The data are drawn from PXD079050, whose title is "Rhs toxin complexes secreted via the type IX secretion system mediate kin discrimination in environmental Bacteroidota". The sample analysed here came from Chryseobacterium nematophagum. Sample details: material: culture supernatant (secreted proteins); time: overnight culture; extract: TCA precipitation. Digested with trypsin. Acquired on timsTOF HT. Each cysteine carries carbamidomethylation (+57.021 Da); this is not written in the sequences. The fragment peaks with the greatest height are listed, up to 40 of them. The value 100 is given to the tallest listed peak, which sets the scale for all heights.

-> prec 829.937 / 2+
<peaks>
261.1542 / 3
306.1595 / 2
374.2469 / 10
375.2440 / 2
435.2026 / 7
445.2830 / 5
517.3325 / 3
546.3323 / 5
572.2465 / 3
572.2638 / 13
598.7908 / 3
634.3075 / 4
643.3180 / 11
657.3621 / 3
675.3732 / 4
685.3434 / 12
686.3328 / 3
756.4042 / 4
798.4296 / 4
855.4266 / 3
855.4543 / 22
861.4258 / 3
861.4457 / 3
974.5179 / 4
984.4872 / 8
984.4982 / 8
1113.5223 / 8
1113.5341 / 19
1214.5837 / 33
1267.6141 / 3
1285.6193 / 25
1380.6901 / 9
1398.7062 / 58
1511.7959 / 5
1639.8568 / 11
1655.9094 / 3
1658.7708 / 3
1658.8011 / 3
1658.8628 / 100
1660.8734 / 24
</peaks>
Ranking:
1) FIIATEEGILHEMR 0.99
Monoisotopic mass: 1657.8498 Da | Share of listed intensity explained: 83% | Bond coverage: 12 of 13 | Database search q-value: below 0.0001 | Source protein: Quinolinate synthase (nadA, A0A3M7L5C0) | Protein positions: 256-269 | Species: Chryseobacterium nematophagum | Precursor neutral mass: 1657.859 Da | Order taken from the database: M13-R14
Peaks accounted for: y2 (306.16); b3 (374.25); y3 (435.20); b4 (445.28); b5 (546.33); y4 (572.26); y10-18^2+ (598.79); y11-18^2+ (634.31); y11^2+ (643.32); b6-18 (657.36); b6 (675.37); y5 (685.34); y13^2+ (756.40); y6 (798.43); y7 (855.45); b8 (861.43); b9 (974.52); y8 (984.50); y9 (1113.53); y10 (1214.58); y11-18 (1267.61); y11 (1285.62); y12-18 (1380.69); y12 (1398.71); y13 (1511.80); precursor (1658.86)